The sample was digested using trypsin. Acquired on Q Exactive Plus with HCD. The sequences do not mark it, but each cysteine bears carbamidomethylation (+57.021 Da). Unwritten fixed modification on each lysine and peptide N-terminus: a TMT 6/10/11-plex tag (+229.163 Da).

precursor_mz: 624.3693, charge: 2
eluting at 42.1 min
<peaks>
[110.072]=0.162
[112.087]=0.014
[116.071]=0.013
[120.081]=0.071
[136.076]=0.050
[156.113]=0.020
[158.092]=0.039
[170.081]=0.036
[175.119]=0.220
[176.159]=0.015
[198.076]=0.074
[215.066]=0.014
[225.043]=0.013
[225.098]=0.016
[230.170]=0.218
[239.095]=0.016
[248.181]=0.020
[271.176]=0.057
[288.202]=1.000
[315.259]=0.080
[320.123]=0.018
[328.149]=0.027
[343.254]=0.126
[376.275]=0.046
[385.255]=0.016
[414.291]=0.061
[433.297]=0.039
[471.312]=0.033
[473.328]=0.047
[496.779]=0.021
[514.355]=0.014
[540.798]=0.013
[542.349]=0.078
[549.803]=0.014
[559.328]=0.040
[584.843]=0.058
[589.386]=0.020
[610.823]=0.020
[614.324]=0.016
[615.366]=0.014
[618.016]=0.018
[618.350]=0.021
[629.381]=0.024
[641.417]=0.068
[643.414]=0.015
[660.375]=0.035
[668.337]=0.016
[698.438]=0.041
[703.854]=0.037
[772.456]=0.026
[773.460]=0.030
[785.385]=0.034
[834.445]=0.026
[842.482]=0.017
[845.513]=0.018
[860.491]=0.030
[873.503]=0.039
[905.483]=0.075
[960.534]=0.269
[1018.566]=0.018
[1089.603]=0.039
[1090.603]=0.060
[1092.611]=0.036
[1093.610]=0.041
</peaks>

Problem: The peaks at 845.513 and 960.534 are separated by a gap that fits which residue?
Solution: Peak-to-peak difference 115.021; matches asparagine (N) with deamidation, residue mass 115.027.

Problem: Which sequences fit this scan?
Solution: IAGAVGFN(deam)LR, probability 0.99

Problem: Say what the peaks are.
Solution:
112.09 imm. R-NH3
120.08 imm. F
158.09 y1-NH3
175.12 y1
230.17 cleaved tag
271.18 y2-NH3
288.20 y2
315.26 a1
320.12 int(GFN(deam))
343.25 b1
414.29 b2
471.31 b3
514.36 a4
542.35 b4
615.37 prec-H2O(2+)
641.42 b5
698.44 b6
834.45 y8
845.51 b7
905.48 y9
960.53 b8